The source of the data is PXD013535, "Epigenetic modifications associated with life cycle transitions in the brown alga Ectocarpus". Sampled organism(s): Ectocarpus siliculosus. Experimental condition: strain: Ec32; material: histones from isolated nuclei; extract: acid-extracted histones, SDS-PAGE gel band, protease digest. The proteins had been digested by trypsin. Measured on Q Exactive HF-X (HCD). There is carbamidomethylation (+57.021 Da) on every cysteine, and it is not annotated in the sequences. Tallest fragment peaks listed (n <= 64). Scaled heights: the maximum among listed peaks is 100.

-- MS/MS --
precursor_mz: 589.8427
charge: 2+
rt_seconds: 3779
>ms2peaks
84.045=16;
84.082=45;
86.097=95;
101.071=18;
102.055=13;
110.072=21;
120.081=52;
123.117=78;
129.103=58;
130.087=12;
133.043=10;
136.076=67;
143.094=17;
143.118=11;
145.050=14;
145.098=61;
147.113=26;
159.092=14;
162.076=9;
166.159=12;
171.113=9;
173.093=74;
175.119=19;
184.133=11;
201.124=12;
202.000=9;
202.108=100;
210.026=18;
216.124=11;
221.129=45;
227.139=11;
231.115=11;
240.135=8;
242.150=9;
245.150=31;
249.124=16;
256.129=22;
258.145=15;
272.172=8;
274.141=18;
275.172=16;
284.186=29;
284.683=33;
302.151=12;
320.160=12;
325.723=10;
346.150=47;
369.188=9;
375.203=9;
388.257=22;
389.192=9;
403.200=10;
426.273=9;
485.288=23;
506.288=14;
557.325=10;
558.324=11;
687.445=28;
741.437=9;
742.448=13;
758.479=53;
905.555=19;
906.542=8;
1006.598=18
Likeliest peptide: TATFAVSILQK
Estimated confidence: 0.99
Close rivals: none
Mods: none
Mass error: +0.1 ppm
Matched intensity: 46%
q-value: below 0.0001
Taxon: Ectocarpus siliculosus
Observed mass: 1177.671 Da
Labelled peaks: {"imm(Q-17)": 84.05, "imm(K-17)": 84.08, "imm(L/I)": 86.10, "imm(Q)": 101.07, "imm(F)": 120.08, "y1-18": 129.10, "y1-17": 130.09, "a2": 145.10, "y1": 147.11, "b2": 173.09, "b3-18": 256.13, "y2-17": 258.15, "b3": 274.14, "y2": 275.17, "internal-ATF-18": 302.15, "internal-ATF": 320.16, "y3": 388.26, "b4-18": 403.20, "y6": 687.45, "y7": 758.48, "y8": 905.56, "y9": 1006.60}